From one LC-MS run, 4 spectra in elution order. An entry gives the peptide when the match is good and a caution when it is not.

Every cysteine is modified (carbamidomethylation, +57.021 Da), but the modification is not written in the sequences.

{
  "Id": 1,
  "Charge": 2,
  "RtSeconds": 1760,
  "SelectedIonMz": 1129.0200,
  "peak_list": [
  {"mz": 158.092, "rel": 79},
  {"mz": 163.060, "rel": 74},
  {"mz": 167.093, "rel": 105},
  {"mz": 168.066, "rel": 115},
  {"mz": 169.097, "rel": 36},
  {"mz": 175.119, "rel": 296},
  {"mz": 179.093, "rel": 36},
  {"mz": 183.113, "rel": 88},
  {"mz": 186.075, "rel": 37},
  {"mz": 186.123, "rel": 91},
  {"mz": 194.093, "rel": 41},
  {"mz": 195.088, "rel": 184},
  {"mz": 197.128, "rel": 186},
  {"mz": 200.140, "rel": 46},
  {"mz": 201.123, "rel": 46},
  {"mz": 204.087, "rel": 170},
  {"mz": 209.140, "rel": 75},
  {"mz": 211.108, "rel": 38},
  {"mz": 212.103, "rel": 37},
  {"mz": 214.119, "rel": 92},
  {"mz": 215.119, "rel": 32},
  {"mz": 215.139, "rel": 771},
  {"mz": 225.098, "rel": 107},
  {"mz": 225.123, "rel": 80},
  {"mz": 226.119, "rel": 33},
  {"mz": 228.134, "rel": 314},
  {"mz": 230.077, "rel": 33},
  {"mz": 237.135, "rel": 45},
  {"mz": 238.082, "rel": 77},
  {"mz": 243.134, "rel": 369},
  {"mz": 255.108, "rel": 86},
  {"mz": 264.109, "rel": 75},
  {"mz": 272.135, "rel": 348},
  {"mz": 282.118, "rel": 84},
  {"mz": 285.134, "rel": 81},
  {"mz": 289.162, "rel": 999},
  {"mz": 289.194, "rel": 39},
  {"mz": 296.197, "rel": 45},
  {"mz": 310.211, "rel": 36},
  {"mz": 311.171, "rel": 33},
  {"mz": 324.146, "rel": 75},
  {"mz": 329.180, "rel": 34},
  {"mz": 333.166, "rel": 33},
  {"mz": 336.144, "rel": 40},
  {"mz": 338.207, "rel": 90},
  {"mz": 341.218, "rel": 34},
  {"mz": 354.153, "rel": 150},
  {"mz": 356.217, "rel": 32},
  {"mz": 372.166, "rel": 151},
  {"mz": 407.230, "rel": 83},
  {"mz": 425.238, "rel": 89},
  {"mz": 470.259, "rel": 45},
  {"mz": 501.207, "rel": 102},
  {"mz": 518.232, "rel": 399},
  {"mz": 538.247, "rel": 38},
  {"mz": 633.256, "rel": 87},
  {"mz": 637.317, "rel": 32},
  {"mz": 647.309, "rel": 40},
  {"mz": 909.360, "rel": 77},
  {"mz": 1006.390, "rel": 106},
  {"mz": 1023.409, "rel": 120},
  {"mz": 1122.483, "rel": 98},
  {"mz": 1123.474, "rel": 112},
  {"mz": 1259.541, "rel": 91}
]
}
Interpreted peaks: {"175.12": "y(1)", "289.16": "y(2)", "518.23": "y(4)", "633.26": "y(5)", "909.36": "y(7)", "1023.41": "y(8)", "1122.48": "y(9)", "1259.54": "y(10)", "243.13": "b(2)", "356.22": "b(3)", "470.26": "b(4)", "158.09": "y(1)-NH3", "272.14": "y(2)-NH3", "501.21": "y(4)-NH3", "1006.39": "y(8)-NH3", "225.12": "b(2)-H2O", "338.21": "b(3)-H2O", "215.14": "a(2)", "167.09": "int(GH-CO)", "186.12": "int(NV-CO)", "195.09": "int(GH)", "200.14": "int(IN-CO)", "209.14": "int(HV-CO)", "214.12": "int(NV)", "225.10": "int(HS)", "228.13": "int(IN)", "230.08": "int(DN)", "237.14": "int(HV)", "264.11": "int(GHS-H2O)", "282.12": "int(GHS)", "285.13": "int(FH)", "341.22": "int(IIN)", "354.15": "int(HSF-H2O)", "372.17": "int(HSF)"}
Assignment: EIINVGHSFHVNFEDNDNR isolated at M+1 (85%); alternatively none of these (15%)

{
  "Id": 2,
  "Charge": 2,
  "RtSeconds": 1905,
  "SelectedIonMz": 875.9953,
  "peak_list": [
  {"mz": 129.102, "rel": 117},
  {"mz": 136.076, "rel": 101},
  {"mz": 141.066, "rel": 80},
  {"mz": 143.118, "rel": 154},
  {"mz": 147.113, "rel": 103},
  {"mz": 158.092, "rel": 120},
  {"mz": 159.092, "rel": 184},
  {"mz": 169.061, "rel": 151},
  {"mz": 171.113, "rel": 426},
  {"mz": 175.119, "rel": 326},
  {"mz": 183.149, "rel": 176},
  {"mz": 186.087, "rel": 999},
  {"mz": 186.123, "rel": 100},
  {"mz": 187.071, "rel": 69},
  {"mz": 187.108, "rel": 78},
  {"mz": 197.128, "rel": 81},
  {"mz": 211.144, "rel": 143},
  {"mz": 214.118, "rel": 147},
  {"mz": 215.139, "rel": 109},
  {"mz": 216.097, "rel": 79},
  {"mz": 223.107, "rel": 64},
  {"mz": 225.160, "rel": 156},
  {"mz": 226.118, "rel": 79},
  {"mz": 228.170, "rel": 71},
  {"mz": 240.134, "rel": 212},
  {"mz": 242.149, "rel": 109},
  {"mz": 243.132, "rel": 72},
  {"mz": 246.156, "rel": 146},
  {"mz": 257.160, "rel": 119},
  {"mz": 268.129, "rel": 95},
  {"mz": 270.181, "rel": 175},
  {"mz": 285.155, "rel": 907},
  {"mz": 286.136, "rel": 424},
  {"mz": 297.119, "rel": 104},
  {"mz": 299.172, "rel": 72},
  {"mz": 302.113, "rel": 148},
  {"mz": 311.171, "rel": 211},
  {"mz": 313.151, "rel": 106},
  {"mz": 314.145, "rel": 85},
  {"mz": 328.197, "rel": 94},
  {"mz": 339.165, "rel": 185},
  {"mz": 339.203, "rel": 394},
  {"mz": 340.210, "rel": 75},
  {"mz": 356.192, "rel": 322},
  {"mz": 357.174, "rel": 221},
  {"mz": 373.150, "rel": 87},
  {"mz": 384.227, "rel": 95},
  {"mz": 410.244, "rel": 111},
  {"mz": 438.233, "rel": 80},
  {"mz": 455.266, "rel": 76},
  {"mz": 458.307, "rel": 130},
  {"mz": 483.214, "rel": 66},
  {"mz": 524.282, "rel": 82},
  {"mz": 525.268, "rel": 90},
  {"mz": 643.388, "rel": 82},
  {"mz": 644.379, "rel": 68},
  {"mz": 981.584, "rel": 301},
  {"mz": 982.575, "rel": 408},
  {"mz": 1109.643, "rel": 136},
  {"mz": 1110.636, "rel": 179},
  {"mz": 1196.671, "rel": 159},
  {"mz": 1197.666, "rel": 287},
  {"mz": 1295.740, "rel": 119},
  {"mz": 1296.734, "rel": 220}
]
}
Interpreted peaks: {"175.12": "y(1)", "246.16": "y(2)", "458.31": "y(4)", "643.39": "y(6)", "982.58": "y(9)", "1110.64": "y(11)", "1197.67": "y(12)", "1296.73": "y(13)", "186.09": "b(2)", "285.16": "b(3)", "356.19": "b(4)", "455.27": "b(5)", "328.20": "y(3)-NH3", "169.06": "b(2)-NH3", "268.13": "b(3)-NH3", "339.17": "b(4)-NH3", "438.23": "b(5)-NH3", "158.09": "a(2)", "257.16": "a(3)", "143.12": "int(VA-CO)", "171.11": "int(VA)", "183.15": "int(PL-CO)", "186.12": "int(NV-CO)", "187.07": "int(Q(deam)G)", "187.11": "int(VS)", "211.14": "int(PL)", "214.12": "int(NV)", "215.14": "int(LQ(deam)-CO)", "216.10": "int(SGA)", "226.12": "int(GAP)", "242.15": "int(QL)", "243.13": "int(LQ(deam))", "270.18": "int(VAV)", "299.17": "int(GQL)", "313.15": "int(SGAP)", "339.20": "int(GAPL)", "384.23": "int(NVAV)", "525.27": "int(PLQ(deam)GQ)"}
Assignment: ANVAVVSGAPLQ(deam)GQLVAR (65%); alternatively ANVAVVSGAPLQGQ(deam)LVAR (25%); alternatively ANVAVVSGAPLQGQLVAR isolated at M+1 (5%)

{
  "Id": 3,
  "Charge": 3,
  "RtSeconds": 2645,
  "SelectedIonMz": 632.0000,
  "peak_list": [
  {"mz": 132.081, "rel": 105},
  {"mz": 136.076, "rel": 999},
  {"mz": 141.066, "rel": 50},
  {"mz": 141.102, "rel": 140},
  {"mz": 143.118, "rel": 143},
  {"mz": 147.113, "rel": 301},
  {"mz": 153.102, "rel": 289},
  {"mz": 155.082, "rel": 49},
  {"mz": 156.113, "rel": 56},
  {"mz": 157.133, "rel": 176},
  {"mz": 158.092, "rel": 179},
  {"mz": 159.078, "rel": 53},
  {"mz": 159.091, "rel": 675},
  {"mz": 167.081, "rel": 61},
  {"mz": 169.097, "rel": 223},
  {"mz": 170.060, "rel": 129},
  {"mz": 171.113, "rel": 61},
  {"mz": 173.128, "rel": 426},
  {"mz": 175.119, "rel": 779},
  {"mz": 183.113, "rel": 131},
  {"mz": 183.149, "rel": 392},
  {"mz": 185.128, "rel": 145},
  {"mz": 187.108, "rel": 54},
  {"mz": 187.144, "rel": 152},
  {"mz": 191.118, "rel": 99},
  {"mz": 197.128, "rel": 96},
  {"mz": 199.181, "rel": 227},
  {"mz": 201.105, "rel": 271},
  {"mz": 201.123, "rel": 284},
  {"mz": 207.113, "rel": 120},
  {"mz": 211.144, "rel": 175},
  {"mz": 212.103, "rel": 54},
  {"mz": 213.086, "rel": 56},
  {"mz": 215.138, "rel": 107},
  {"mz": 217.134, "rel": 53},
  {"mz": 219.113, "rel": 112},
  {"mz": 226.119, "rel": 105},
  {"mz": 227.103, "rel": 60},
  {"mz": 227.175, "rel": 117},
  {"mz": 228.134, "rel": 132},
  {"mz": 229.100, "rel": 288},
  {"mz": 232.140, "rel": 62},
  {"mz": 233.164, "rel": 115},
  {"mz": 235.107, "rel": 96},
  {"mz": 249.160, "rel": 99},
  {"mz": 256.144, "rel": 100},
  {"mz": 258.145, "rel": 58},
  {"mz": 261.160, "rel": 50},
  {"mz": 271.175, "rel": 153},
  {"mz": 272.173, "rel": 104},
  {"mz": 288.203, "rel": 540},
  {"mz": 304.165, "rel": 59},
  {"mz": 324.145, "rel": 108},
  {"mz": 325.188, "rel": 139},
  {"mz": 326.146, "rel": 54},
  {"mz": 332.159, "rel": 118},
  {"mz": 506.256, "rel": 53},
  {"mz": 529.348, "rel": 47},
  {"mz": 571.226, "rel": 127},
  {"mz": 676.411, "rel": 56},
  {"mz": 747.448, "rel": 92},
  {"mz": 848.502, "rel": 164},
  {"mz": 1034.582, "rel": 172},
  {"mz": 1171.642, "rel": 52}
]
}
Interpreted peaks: {"175.12": "y(1)", "288.20": "y(2)", "529.35": "y(5)", "676.41": "y(6)", "747.45": "y(7)", "848.50": "y(8)", "1034.58": "y(9)", "1171.64": "y(10)", "211.14": "b(2)", "325.19": "b(3)", "158.09": "y(1)-NH3", "271.18": "y(2)-NH3", "183.15": "a(2)", "326.15": "int(NNP)", "159.09": "W immonium"}
Assignment: PLNNPWHWTAFAGILR isolated at M+1 (80%); alternatively PLNN(deam)PWHWTAFAGILR (10%)
The 1 Da shift has two readings: isotope or deamidation.

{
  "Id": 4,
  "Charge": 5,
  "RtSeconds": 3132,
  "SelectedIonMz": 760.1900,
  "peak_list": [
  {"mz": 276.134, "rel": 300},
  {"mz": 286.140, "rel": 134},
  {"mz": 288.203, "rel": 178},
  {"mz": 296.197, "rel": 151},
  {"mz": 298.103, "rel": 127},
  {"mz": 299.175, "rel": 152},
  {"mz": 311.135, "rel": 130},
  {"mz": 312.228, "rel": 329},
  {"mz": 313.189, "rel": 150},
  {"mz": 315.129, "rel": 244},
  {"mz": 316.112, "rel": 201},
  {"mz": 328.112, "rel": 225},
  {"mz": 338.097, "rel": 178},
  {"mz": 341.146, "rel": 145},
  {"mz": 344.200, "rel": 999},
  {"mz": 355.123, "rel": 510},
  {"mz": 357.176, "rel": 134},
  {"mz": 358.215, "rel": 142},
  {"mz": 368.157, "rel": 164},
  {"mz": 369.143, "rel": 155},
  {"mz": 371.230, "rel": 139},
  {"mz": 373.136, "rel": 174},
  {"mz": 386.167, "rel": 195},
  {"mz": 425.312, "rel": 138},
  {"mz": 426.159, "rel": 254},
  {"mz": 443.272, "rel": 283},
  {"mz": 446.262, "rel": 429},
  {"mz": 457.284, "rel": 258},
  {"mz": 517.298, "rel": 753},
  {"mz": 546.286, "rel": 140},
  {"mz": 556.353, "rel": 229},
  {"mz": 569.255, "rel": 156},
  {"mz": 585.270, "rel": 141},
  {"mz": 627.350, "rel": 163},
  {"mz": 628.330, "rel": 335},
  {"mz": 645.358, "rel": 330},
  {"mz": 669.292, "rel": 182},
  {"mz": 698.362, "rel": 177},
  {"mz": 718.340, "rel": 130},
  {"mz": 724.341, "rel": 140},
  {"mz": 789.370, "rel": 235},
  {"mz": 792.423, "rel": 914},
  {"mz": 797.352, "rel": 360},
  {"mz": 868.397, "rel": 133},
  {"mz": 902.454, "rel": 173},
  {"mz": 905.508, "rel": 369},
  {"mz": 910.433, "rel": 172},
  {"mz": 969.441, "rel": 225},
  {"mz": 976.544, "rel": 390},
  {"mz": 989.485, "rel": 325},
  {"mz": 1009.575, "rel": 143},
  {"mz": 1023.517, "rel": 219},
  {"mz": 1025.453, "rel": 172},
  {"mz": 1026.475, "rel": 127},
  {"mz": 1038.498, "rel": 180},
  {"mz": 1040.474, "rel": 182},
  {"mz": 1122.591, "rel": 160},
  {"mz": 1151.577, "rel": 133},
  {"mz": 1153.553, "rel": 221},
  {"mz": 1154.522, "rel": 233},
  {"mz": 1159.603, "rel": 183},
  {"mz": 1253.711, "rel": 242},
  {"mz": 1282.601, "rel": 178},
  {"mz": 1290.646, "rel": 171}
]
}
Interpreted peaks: {"446.26": "y(4)", "517.30": "y(5)", "645.36": "y(6)", "792.42": "y(7)", "905.51": "y(8)", "976.54": "y(9)", "1151.58": "y(32)+++", "344.20": "b(3)", "443.27": "b(4)", "556.35": "b(5)", "1253.71": "b(11)", "627.35": "b(11)++", "371.23": "y(3)-H2O", "628.33": "y(6)-NH3", "286.14": "int(GID)", "298.10": "int(DEA-H2O)", "312.23": "int(LVV)", "313.19": "int(LQA)", "315.13": "int(QDA)", "316.11": "int(DEA)", "328.11": "int(DPD)", "341.15": "int(PDAG)", "355.12": "int(EQD-H2O)", "357.18": "int(QVE)", "373.14": "int(EQD)", "386.17": "int(DAQA)", "425.31": "int(LVVL)", "569.26": "int(PDAGID)"}
Assignment: MLVVLLQANRDPDAGIDEAQVEQDAQALFQAGELK isolated at M+1 (85%); alternatively none of these (15%)

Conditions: Source organism: Homo sapiens. Sample conditions: material: urinary exosomes. The digestion used trypsin. Which fragmentation method? HCD.